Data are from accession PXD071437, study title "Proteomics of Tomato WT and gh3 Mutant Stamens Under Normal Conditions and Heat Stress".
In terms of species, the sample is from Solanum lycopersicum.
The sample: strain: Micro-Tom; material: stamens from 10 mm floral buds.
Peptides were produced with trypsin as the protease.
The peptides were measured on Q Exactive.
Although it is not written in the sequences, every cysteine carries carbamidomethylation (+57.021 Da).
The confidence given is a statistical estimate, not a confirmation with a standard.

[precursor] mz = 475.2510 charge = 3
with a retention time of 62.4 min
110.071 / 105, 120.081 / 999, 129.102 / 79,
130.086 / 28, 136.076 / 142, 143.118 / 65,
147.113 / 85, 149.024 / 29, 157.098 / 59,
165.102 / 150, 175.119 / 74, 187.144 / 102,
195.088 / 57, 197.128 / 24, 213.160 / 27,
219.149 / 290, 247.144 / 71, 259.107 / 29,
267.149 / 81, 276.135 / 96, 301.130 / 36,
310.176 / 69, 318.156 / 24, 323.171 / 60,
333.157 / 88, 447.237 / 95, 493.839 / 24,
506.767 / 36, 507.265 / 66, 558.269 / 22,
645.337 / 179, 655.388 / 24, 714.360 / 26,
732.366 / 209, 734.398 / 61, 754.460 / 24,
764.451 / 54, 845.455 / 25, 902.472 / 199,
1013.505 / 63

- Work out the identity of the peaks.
  y1 +K 147.11 | y2 +Y 310.18 | y3 +H 447.24 | y5 +PT 645.34 | y5²⁺ 323.17 | y6 +S 732.37 | y7 +I 845.46 | y8 +G 902.47 | b2 +VF 247.14 | y1-H2O 129.10 | y1-NH3 130.09 | y6-H2O 714.36 | y9-NH3 1013.51 | y9-H2O²⁺ 506.77 | a2 219.15 | FQ internal 276.14 | HY internal 301.13 | FQG internal 333.16 | imm H 110.07 | imm F 120.08 | imm Y 136.08

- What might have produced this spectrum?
  VFFQGISPTHYK (99%)

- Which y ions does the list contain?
  y1, y2, y3, y5, y6, y7 and y8.

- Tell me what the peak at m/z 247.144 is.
  That's b2 at m/z 247.144, in other words the first 2 residues (VF), charge 1+.

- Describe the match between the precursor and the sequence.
  The error is +1.1 ppm relative to the theoretical m/z of 475.2505.